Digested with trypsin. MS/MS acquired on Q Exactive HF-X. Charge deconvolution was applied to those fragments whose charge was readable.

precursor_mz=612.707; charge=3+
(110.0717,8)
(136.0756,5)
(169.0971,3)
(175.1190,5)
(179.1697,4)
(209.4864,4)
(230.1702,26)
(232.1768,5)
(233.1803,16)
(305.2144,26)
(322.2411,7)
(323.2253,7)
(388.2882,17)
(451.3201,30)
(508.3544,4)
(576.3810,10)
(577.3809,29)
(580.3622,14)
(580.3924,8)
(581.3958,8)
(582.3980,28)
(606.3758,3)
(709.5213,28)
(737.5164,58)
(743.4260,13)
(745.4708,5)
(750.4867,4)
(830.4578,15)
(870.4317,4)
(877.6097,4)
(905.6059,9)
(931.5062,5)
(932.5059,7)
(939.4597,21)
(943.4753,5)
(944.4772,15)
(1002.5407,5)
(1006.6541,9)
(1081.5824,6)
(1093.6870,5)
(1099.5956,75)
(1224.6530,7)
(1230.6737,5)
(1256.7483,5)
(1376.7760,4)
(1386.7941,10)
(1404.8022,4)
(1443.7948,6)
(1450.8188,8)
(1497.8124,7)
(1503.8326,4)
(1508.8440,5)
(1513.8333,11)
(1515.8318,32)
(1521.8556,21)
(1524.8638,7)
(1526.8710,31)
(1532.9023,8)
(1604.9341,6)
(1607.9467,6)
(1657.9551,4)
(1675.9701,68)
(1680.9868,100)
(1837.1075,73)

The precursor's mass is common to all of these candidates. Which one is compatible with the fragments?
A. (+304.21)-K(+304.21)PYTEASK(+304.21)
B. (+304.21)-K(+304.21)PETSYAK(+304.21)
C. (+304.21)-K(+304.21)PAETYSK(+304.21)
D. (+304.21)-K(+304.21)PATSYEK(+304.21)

Chosen: D ((+304.21)-K(+304.21)PATSYEK(+304.21)). Matched b and y ions by option: 4 for A, 4 for B, 6 for C and 12 for D.

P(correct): 0.99
Peak identities: {"136.08": "imm. Y", "305.21": "cleaved tag", "451.32": "y1+", "580.36": "y2+", "709.52": "a1+", "737.52": "b1+", "743.43": "y3+", "830.46": "y4+", "877.61": "a3+", "905.61": "b3+", "931.51": "y5+", "1002.54": "y6+", "1006.65": "b4+", "1081.58": "y7-H2O+", "1093.69": "b5+", "1099.60": "y7+", "1256.75": "b6+"}